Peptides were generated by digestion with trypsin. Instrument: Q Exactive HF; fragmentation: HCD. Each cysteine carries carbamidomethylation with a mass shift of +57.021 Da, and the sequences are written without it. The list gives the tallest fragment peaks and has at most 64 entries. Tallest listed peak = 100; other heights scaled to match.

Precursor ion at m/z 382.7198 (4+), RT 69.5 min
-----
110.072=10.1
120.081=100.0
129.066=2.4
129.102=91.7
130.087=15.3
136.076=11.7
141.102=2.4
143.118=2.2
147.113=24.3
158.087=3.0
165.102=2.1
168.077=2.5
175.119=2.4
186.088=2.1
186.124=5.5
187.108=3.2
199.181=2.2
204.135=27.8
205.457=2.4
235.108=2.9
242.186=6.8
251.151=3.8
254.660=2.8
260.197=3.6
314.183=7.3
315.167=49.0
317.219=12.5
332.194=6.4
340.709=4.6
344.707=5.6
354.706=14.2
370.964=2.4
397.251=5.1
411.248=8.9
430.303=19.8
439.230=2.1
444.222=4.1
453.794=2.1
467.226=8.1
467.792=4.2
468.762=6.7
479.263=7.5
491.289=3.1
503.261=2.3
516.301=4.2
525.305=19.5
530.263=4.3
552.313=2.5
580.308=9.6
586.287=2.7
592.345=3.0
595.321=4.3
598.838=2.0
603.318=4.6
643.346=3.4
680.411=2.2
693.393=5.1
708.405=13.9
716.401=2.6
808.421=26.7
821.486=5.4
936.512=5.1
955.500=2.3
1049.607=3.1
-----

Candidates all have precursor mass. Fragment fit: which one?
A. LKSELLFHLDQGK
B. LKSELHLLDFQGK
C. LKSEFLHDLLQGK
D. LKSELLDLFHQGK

It is B, LKSELHLLDFQGK.

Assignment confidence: 98%
Identified fragments:
147.113,y1
204.135,y2
332.194,y3
479.263,y4
242.186,b2
708.405,b6
354.706,b6++
821.486,b7
411.248,b7++
467.792,b8++
1049.607,b9
525.305,b9++
598.838,b10++
129.102,y1-H2O
130.087,y1-NH3
186.124,y2-H2O
187.108,y2-NH3
314.183,y3-H2O
315.167,y3-NH3
158.087,y3-NH3++
516.301,b9-H2O++
680.411,a6
186.088,internal QG
251.151,internal LH
467.226,internal SELH
110.072,imm H
120.081,imm F